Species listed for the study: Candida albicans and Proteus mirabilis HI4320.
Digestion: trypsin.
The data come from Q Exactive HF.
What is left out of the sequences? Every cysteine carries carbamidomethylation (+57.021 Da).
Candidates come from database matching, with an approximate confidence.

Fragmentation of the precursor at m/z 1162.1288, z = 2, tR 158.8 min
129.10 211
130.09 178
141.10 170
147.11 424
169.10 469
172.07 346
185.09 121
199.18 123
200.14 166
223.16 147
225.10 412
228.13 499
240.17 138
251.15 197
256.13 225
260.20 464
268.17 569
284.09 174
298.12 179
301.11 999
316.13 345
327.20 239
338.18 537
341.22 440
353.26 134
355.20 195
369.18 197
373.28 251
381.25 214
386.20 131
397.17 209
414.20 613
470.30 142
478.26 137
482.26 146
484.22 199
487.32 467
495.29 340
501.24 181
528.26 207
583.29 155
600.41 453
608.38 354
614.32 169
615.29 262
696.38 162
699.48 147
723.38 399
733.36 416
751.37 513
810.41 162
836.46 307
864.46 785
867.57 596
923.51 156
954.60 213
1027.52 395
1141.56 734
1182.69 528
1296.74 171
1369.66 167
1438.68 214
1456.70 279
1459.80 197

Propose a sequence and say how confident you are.
GNELISHLYNPMSPAVLNLIK (secure)

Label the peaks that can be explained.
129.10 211 y1-18
130.09 178 y1-17
141.10 170 int(PA-28)
147.11 424 y1
169.10 469 int(PA)
172.07 346 b2
185.09 121 int(SP)
199.18 123 unassigned
200.14 166 int(LN-28)
223.16 147 int(HL-28)
225.10 412 int(SH)
228.13 499 int(LN)
240.17 138 unassigned
251.15 197 int(HL)
256.13 225 int(SPA)
260.20 464 y2
268.17 569 int(PAV)
284.09 174 b3-17
298.12 179 int(PMS-18)
301.11 999 b3
316.13 345 int(PMS)
327.20 239 int(VLN)
338.18 537 int(ISH)
341.22 440 int(LNL)
353.26 134 unassigned
355.20 195 int(SPAV)
369.18 197 unassigned
373.28 251 y3
381.25 214 int(PAVL)
386.20 131 a4
397.17 209 b4-17
414.20 613 b4
470.30 142 y4-17
478.26 137 unassigned
482.26 146 unassigned
484.22 199 int(PMSPA)
487.32 467 y4
495.29 340 int(PAVLN)
501.24 181 unassigned
528.26 207 int(HLYN)
583.29 155 int(PMSPAV)
600.41 453 y5
608.38 354 int(PAVLNL)
614.32 169 unassigned
615.29 262 unassigned
696.38 162 unassigned
699.48 147 y6
723.38 399 a7
733.36 416 b7-18
751.37 513 b7
810.41 162 unassigned
836.46 307 a8
864.46 785 b8
867.57 596 y8
923.51 156 unassigned
954.60 213 y9
1027.52 395 b9
1141.56 734 b10
1182.69 528 y11
1296.74 171 y12
1369.66 167 b12
1438.68 214 b13-18
1456.70 279 b13
1459.80 197 y13

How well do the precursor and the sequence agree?
Calculation gives m/z 1162.1276, hence an error of +1.1 ppm.